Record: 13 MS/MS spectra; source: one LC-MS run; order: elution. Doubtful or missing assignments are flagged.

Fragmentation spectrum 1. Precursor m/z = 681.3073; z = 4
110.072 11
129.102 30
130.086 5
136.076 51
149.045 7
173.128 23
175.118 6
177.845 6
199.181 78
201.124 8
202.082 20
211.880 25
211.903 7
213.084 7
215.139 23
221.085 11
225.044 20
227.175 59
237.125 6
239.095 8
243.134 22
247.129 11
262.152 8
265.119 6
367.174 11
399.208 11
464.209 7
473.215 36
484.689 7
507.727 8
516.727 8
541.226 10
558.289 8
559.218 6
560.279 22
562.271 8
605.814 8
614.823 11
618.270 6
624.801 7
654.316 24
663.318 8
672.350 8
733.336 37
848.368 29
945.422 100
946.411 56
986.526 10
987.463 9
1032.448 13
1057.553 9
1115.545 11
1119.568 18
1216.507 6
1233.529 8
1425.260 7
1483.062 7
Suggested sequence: ILIYHTHGC[+57.0215]ETYSNSPDGNYHSR via the M+1 peak
Confidence: probable, 95%
Chemical formula: C117H169N35O39S; Intensity explained: 56%; Bonds covered: 11 of 22; Protein: Stage II sporulation protein P (spoIIP, Q182F7)
Annotation:
110.07  Imm-H
136.08  Imm-Y
175.12  y1
199.18  a2
202.08  internal-SN
227.18  b2
237.13  internal-TY-28
262.15  y2
265.12  internal-TY
367.17  y6^2
399.21  y3
464.21  y8-18^2
473.22  y8^2
507.73  y9-18^2
516.73  y9^2
562.27  y4
654.32  b11-18^2
663.32  b11^2
733.34  y6
848.37  y7
945.42  y8
1032.45  y9
1216.51  y11-17
1233.53  y11

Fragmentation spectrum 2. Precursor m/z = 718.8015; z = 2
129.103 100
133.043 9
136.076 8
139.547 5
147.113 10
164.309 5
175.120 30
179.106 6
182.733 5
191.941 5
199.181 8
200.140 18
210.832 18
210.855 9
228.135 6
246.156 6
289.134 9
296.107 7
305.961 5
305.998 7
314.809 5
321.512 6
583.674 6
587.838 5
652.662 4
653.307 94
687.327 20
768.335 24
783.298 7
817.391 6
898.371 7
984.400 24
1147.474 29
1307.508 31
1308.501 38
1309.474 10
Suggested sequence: KC[+57.0215]YSEDWYER via the M+1 peak
Confidence: confident, 99%
Chemical formula: C63H86N16O21S; Intensity explained: 47%; Bonds covered: 5 of 9; Protein: Uncharacterized protein (CD630_15810, Q186D6)
Annotation:
133.04  Imm-C(cam)
136.08  Imm-Y
175.12  y1
289.13  b2
653.31  y4
768.34  y5
783.30  b6
1147.47  y8
1307.51  y9
1308.50  y9 M+1

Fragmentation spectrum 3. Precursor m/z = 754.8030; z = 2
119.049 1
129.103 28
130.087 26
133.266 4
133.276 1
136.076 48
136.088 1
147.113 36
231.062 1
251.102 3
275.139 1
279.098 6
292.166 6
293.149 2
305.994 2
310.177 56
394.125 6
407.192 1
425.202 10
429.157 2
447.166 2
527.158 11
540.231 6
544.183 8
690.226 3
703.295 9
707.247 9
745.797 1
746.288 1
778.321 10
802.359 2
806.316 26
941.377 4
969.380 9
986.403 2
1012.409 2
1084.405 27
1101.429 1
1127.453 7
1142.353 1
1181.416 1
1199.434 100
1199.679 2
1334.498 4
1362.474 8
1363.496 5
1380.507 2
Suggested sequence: C[+39.9949]ERDYVYDDYK
Confidence: likely, 70%
Annotation:
129.10  y1-18
130.09  y1-17
136.08  Imm-Y
147.11  y1
231.06  internal-DD
251.10  internal-DY-28
279.10  internal-DY
292.17  y2-18
293.15  y2-17
310.18  y2
394.13  internal-YDD
407.19  y3-18
425.20  y3
429.16  b3
527.16  b4-17
540.23  y4
544.18  b4
690.23  b5-17
703.30  y5
707.25  b5
745.80  parent-18^2
746.29  parent-17^2
778.32  a6
802.36  y6
806.32  b6
969.38  b7
1084.41  b8
1181.42  b9-18
1199.43  b9

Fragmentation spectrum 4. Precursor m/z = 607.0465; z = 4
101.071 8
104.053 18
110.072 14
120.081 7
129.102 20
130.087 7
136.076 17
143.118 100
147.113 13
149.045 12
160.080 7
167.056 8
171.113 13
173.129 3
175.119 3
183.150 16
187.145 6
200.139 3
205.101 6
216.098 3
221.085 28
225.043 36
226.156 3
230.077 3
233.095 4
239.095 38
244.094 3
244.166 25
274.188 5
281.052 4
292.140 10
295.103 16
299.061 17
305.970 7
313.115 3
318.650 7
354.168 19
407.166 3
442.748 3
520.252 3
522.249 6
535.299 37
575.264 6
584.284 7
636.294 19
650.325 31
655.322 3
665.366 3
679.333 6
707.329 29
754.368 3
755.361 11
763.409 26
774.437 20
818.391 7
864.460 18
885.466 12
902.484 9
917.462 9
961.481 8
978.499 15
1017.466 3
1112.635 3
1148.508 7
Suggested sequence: GLMTTIHAYTNDQNTLDGPHPK via the M+1 peak
Confidence: probable, 90%
Chemical formula: C104H162N30O35S; Intensity explained: 49%; Bonds covered: 8 of 21; Protein: Glyceraldehyde-3-phosphate dehydrogenase (gapA, Q181T9)
Annotation:
101.07  Imm-Q
104.05  Imm-M
110.07  Imm-H
129.10  y1-18
130.09  y1-17
136.08  Imm-Y
143.12  a2
147.11  y1
171.11  b2
205.10  internal-MT-28
216.10  internal-TN
226.16  y2-18
230.08  internal-ND
233.10  internal-MT
244.09  internal-DQ
244.17  y2
292.14  internal-GPH
407.17  internal-DGPH
535.30  y5
650.33  y6
763.41  y7
864.46  y8
961.48  y9-17
978.50  y9

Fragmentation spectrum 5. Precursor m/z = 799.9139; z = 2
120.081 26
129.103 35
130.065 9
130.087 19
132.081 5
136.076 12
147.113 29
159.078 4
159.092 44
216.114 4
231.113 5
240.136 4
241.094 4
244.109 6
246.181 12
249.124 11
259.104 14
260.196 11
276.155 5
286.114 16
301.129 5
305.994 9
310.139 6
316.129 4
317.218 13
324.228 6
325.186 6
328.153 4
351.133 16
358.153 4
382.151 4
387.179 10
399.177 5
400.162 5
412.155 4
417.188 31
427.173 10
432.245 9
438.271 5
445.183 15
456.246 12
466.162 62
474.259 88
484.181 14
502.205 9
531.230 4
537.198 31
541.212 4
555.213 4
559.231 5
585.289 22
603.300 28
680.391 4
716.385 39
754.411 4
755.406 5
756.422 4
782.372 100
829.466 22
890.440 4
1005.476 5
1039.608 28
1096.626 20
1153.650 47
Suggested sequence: GSGGWGGPLIIEPTEK via the M+1 peak
Confidence: confident, 99%
Chemical formula: C72H112N18O23; Intensity explained: 57%; Bonds covered: 10 of 15; Protein: PTS system, sorbitol-specific IIB N-terminal component (Glucitol) (srlEa, Q189W3)
Annotation:
129.10  y1-18
130.09  y1-17
147.11  y1
159.09  Imm-W
216.11  internal-GW-28
241.09  b4-18
244.11  internal-GW
259.10  b4
276.16  y2
301.13  internal-GGW
310.14  internal-EPT-18
324.23  internal-PLI
325.19  internal-GGPL
328.15  internal-EPT
358.15  internal-GGWG
417.19  a5
427.17  b5-18
445.18  b5
456.25  y4-18
474.26  y4
502.21  b6
531.23  a7
541.21  b7-18
559.23  b7
585.29  y5-18
603.30  y5
716.39  y6
829.47  y7
1039.61  y9
1096.63  y10
1153.65  y11

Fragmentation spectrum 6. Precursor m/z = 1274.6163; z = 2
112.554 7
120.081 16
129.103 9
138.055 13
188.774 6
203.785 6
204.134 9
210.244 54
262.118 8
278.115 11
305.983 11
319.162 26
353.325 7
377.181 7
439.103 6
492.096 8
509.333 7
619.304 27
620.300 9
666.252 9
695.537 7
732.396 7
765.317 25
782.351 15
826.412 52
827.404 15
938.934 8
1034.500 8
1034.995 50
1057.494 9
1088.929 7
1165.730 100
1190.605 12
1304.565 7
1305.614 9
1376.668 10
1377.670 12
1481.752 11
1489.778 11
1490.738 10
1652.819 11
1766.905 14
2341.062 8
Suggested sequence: GSFNYNVIYIADDKNTISNVDGK via the M+1 peak
Confidence: probable, 85%
Chemical formula: C112H171N29O39; Intensity explained: 29%; Bonds covered: 8 of 22; Protein: Spore coat protein (sipL, Q181G7)
Annotation:
120.08  Imm-F
129.10  y1-18
204.13  y2
319.16  y3
377.18  internal-YNV
619.30  y6
666.25  b6-17
732.40  y7
765.32  b7-17
782.35  b7
1190.61  y11
1376.67  y13
1377.67  y13 M+1
1652.82  y15

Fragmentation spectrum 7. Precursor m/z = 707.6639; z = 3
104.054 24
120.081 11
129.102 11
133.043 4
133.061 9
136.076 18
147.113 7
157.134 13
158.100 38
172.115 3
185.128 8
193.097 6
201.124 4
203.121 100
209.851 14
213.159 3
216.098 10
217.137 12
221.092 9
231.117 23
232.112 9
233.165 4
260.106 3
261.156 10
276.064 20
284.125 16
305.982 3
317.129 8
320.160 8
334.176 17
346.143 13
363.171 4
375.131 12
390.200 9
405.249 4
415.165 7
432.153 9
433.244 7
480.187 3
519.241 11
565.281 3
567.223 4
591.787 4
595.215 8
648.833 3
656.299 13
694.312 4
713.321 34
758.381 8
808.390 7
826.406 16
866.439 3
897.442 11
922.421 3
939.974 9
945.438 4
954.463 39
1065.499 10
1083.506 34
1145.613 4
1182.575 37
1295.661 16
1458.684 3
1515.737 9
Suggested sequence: MVDC[+57.0215]VGYIVEGALGHEEGGK via the M+1 peak
Confidence: confident, 99%
Chemical formula: C90H142N24O31S2; Intensity explained: 77%; Bonds covered: 15 of 19; Protein: Stage IV sporulation protein A (spoIVA, Q182W3)
Annotation:
104.05  Imm-M
129.10  y1-18
133.04  Imm-C(cam)
136.08  Imm-Y
147.11  y1
157.13  internal-AL-28
185.13  internal-AL
193.10  internal-GY-28
203.12  a2
213.16  internal-IV
221.09  internal-GY
231.12  b2
232.11  internal-C[+57.0215]V-28
260.11  internal-C[+57.0215]V
261.16  y3
276.06  internal-DC[+57.0215]
317.13  internal-C[+57.0215]VG
320.16  internal-VGY
334.18  internal-GYI
346.14  b3
375.13  internal-VDC[+57.0215]
390.20  y4
432.15  internal-DC[+57.0215]VG
433.24  internal-VGYI
519.24  y5
591.79  y12^2
656.30  y6
713.32  y7
758.38  y15^2
808.39  y8-18
826.41  y8
897.44  y9
945.44  y18^2
954.46  y10
1065.50  y11-18
1083.51  y11
1182.58  y12
1295.66  y13
1515.74  y15

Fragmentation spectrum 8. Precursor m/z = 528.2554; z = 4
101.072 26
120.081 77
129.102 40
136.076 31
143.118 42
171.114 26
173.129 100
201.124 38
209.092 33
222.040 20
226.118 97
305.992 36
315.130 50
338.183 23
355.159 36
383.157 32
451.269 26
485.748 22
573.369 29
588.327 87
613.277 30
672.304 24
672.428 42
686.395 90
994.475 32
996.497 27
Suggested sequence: TVANEAQAVAC[+57.0215]GYWHLYR via the M+1 peak
Confidence: probable, 90%
Chemical formula: C94H137N27O27S; Intensity explained: 40%; Bonds covered: 6 of 17; Protein: Pyruvate:ferredoxin oxidoreductase (pfo, Q183B6)
Annotation:
101.07  Imm-Q
136.08  Imm-Y
173.13  a2
201.12  b2
315.13  internal-ANE
338.18  y2
451.27  y3
588.33  y4
613.28  y9^2
994.48  y7

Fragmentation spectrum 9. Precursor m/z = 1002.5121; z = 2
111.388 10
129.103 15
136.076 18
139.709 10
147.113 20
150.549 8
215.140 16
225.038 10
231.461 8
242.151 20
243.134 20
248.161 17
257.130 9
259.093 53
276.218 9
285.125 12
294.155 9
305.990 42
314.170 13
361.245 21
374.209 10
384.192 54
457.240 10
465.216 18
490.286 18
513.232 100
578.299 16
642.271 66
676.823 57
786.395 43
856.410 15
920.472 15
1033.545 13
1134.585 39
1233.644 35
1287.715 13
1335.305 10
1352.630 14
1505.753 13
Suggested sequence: LEANAGDVVTLNEVLAC[+57.0215]SK via the M+1 peak
Confidence: probable, 90%
Chemical formula: C84H143N23O31S; Intensity explained: 23%; Bonds covered: 8 of 18; Protein: Large ribosomal subunit protein bL21 (rplU, Q18B24)
Annotation:
129.10  y1-18
147.11  y1
215.14  a2
243.13  b2
314.17  b3
465.22  y4
578.30  y5
1033.55  y9
1134.59  y10
1233.64  y11

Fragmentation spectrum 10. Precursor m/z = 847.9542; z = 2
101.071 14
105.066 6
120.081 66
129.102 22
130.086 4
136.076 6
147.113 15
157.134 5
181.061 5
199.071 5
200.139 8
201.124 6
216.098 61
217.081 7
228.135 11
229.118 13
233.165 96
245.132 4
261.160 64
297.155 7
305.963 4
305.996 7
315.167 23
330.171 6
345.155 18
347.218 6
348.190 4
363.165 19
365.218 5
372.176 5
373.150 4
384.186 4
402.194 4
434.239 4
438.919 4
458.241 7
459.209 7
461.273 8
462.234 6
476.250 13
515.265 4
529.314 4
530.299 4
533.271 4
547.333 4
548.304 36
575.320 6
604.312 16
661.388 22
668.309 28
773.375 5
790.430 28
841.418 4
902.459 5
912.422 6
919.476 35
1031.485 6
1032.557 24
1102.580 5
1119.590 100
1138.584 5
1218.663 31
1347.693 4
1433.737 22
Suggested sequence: IFSQVSLEELSNSIK via the M+1 peak
Confidence: confident, 99%
Chemical formula: C75H124N18O26; Intensity explained: 80%; Bonds covered: 11 of 14; Protein: Stage 0 sporulation protein,DNA-binding protein Spo0J-like (CD630_36730, Q181S5)
Annotation:
101.07  Imm-Q
120.08  Imm-F
129.10  y1-18
130.09  y1-17
147.11  y1
200.14  internal-QV-28
201.12  internal-SL
216.10  internal-SQ
228.14  internal-QV
233.17  a2
261.16  b2
297.16  internal-SQV-18
315.17  internal-SQV
345.16  internal-FSQ-18
348.19  b3
363.17  internal-FSQ
372.18  internal-LEE
458.24  b4-18
459.21  internal-SLEE
461.27  y4
462.23  internal-FSQV
476.25  b4
530.30  y5-18
548.30  y5
575.32  b5
661.39  y6
790.43  y7
919.48  y8
1032.56  y9
1119.59  y10
1218.66  y11
1433.74  y13

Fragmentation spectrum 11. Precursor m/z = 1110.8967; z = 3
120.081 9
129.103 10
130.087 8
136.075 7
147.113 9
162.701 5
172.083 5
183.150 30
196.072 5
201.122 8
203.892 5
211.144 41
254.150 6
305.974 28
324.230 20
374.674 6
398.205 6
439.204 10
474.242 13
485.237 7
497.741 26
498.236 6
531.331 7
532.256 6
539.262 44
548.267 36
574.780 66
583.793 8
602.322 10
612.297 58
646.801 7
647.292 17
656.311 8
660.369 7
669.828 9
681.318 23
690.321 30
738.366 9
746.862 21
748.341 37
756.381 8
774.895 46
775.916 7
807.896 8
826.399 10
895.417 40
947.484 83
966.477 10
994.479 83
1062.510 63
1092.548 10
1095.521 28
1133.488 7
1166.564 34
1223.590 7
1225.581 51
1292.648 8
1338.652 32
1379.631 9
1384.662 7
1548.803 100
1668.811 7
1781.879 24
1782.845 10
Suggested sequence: RC[+57.0215]ASTATFVTAGSSLASLPILYN[+0.9840]GTEEQKQK via the M+1 peak
Confidence: probable, 90%
Chemical formula: C143H233N39O50S; Intensity explained: 86%; Bonds covered: 16 of 30; Protein: Acyl-CoA dehydrogenase, short-chain specific (acdB, Q188I5)
Annotation:
120.08  Imm-F
129.10  y1-18
130.09  y1-17
136.08  Imm-Y
147.11  y1
183.15  internal-LP-28
201.12  internal-VT
211.14  internal-LP
324.23  internal-LPI
374.67  b7^2
439.20  b8-18^2
474.24  y8^2
497.74  b9^2
531.33  y4
539.26  b10-18^2
548.27  b10^2
574.78  b11-18^2
583.79  b11^2
602.32  internal-PILYN[+0.9840]
612.30  b12^2
646.80  b13-18^2
647.29  b6
660.37  y5
669.83  y11^2
690.32  b14-18^2
746.86  b15-18^2
748.34  b7
774.90  y13^2
826.40  b17-17^2
895.42  b8
947.48  y8
994.48  b9
1062.51  y9
1095.52  b10
1166.56  b11
1223.59  b12
1225.58  y10
1338.65  y11
1379.63  b14-18
1548.80  y13
1668.81  b17
1781.88  b18

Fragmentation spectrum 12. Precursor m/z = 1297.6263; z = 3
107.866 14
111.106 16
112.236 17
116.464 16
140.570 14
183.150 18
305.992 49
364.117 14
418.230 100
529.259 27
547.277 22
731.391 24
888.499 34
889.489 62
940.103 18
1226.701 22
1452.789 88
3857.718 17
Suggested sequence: DTTTGDTLC[+57.0215]DPANPIILESM[+15.9949]EFPEPVISVAIEPSSK via the M+1 peak
Confidence: possible, 55%
Annotation:
364.12  internal-ESM[+15.9949]
418.23  y4
529.26  y5-18
547.28  y5
731.39  y7
1226.70  y12
1452.79  y14

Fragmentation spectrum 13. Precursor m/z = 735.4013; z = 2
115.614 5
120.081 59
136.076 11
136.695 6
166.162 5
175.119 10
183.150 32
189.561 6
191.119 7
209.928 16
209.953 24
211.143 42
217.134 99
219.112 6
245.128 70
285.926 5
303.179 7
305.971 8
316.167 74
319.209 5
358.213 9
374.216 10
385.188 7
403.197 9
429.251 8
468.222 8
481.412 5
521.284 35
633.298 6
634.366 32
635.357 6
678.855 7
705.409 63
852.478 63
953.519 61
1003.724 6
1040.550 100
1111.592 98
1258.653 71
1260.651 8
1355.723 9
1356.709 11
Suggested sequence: IPFASTFAIFAAGR via the M+1 peak
Confidence: confident, 99%
Chemical formula: C71H105N17O17; Intensity explained: 86%; Bonds covered: 12 of 13; Protein: Transketolase, central and C-terminal (Sedoheptulose-7-phosphate:D-glyceraldehyde-3-phosphate glycolaldehydetransferase) (tkt', Q185J5)
Annotation:
120.08  Imm-F
175.12  y1
183.15  a2
191.12  internal-FA-28
211.14  b2
217.13  internal-PF-28
219.11  internal-FA
245.13  internal-PF
303.18  y3
316.17  internal-PFA
358.21  b3
374.22  y4
403.20  internal-PFAS
429.25  b4
521.28  y5
634.37  y6
705.41  y7
852.48  y8
953.52  y9
1040.55  y10
1111.59  y11
1258.65  y12
1355.72  y13

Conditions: The sample material stems from Clostridioides difficile 630. Sample conditions: strain: 630; material: spores; extract: total spore proteins, urea 8 M. Proteolysis was carried out with trypsin. Run on Q Exactive HF, fragmented with HCD.